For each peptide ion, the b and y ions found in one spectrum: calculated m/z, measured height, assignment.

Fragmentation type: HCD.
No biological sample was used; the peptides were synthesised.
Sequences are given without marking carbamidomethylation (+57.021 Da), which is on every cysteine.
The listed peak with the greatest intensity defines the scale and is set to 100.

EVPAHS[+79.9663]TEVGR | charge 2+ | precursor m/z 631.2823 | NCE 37
BEGIN PEAKS
517.227 100.0 y_9(2+)
433.182 94.0 y_7(2+)
175.119 41.0 y_1
561.299 40.0 y_5
331.209 33.0 y_3
232.140 21.0 y_2
728.297 21.0 y_6
229.118 13.0 b_2
1033.446 12.0 y_9
END PEAKS

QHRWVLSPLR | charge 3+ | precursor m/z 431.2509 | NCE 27
BEGIN PEAKS
472.288 100.0 y_4
585.372 78.6 y_5
385.256 63.3 y_3
513.814 26.5 y_8(2+)
582.343 22.4 y_9(2+)
175.119 17.3 y_1
193.132 15.3 y_3(2+)
236.648 10.2 y_4(2+)
354.190 8.2 b_5(2+)
684.440 8.2 y_6
707.374 7.1 b_5
288.203 5.1 y_2
422.226 4.1 b_3
870.520 4.1 y_7
304.656 3.1 b_4(2+)
410.732 3.1 b_6(2+)
608.305 2.0 b_4
820.458 2.0 b_6
293.190 1.0 y_5(2+)
END PEAKS

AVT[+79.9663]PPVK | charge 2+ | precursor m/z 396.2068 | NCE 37
BEGIN PEAKS
440.287 100.0 y_4
343.234 53.0 y_3
147.113 37.0 y_1
171.113 20.0 b_2
246.181 10.0 y_2
352.127 3.0 b_3
220.647 2.0 y_4(2+)
621.301 1.0 y_5
END PEAKS

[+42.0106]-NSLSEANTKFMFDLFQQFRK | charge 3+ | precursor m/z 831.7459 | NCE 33
BEGIN PEAKS
244.093 100.0 b_2
1069.030 98.0 y_17(2+)
853.468 51.0 y_6
966.552 45.0 y_7
706.399 43.0 y_5
1228.647 38.0 y_9
1359.688 38.0 y_10
1506.756 38.0 y_11
1081.579 30.0 y_8
1025.514 27.0 y_16(2+)
578.341 24.0 y_4
960.993 23.0 y_15(2+)
868.453 22.0 y_13(2+)
357.177 20.0 b_3
450.282 16.0 y_3
303.214 12.0 y_2
925.475 12.0 y_14(2+)
1125.572 12.0 y_18(2+)
753.882 10.0 y_11(2+)
817.929 9.0 y_12(2+)
1169.089 9.0 y_19(2+)
444.209 8.0 b_4
483.780 8.0 y_7(2+)
427.238 7.0 y_6(2+)
680.348 7.0 y_10(2+)
1134.543 7.0 b_10
614.827 6.0 y_9(2+)
541.293 5.0 y_8(2+)
147.113 4.0 y_1
END PEAKS

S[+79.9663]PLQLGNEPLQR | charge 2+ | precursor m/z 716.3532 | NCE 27
BEGIN PEAKS
1054.564 100.0 y_9
813.421 71.0 y_7
926.505 71.0 y_8
513.314 34.0 y_4
378.142 24.0 b_3
506.201 19.0 b_4
527.786 18.0 y_9(2+)
756.400 12.0 y_6
642.357 10.0 y_5
175.119 8.0 y_1
632.854 8.0 y_11(2+)
619.285 6.0 b_5
303.178 5.0 y_2
584.328 5.0 y_10(2+)
1167.648 4.0 y_10
919.392 3.0 b_8
265.058 2.0 b_2
END PEAKS

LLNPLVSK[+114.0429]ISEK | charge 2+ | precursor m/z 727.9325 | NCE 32
BEGIN PEAKS
1114.647 100.0 y_9
805.441 60.0 y_6
904.510 57.0 y_7
557.827 45.0 y_9(2+)
227.175 43.0 b_2
1228.690 21.0 y_10
341.218 20.0 b_3
1017.594 18.0 y_8
363.187 16.0 y_3
476.271 11.0 y_4
614.848 11.0 y_10(2+)
718.409 11.0 y_5
147.113 10.0 y_1
438.271 5.0 b_4
551.355 2.0 b_5
END PEAKS